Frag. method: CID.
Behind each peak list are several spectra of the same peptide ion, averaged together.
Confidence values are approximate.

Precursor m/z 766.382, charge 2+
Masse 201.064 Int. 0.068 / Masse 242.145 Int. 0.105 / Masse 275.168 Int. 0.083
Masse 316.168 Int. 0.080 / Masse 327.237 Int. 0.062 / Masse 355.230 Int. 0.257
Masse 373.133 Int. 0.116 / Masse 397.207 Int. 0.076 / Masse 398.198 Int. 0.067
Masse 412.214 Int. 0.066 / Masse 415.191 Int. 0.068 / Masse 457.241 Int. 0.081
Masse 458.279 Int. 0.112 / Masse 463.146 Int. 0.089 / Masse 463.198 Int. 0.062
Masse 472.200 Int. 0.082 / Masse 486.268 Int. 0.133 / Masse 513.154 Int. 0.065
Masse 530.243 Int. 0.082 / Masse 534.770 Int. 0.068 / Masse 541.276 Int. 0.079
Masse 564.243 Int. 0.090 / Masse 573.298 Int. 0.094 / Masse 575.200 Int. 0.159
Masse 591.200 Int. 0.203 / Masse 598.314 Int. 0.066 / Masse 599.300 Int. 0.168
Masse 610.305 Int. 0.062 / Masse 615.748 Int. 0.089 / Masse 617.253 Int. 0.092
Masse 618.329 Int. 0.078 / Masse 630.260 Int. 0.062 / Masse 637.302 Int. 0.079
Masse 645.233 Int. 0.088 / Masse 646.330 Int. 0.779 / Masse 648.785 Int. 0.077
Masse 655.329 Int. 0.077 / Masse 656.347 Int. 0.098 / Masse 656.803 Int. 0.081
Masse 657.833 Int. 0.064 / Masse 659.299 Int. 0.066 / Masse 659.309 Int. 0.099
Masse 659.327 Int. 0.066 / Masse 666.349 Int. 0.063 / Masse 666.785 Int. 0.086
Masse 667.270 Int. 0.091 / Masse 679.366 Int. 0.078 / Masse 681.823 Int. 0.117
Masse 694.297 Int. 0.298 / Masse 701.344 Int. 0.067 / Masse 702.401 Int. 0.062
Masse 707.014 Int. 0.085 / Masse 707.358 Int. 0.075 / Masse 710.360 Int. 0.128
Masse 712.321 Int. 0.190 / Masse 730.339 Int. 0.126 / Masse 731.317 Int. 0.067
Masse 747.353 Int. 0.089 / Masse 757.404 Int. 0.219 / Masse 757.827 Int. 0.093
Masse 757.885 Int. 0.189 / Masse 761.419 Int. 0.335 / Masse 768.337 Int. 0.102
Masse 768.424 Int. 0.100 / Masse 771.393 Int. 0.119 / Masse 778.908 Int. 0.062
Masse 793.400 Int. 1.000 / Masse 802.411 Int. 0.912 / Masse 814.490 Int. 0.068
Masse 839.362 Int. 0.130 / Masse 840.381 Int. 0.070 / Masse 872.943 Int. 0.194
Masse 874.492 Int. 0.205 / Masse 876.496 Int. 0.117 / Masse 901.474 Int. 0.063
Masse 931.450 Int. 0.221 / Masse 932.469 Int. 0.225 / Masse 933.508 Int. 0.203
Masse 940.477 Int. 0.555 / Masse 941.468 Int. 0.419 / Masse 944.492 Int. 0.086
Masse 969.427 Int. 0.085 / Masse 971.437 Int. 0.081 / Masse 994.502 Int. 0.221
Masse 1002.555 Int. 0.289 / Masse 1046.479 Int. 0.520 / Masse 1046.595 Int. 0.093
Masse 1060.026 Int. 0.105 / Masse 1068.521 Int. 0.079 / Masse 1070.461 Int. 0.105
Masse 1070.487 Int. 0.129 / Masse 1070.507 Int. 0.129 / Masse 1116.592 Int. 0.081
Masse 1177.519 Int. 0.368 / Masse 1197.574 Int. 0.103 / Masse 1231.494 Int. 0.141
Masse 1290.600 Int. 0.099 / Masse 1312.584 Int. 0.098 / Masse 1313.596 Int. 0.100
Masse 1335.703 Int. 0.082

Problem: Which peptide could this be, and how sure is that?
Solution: GIALMDEPSGTVWR (confidence 99%)

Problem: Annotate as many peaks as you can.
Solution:
242.145  b3
316.168  internal ALM
327.237  a4
355.230  b4
458.279  a5
486.268  b5
618.329  y5
712.321  b7-18
730.339  b7
802.411  y7
931.450  y8
932.469  y8 13C
971.437  b10
1046.479  y9
1177.519  y10
1290.600  y11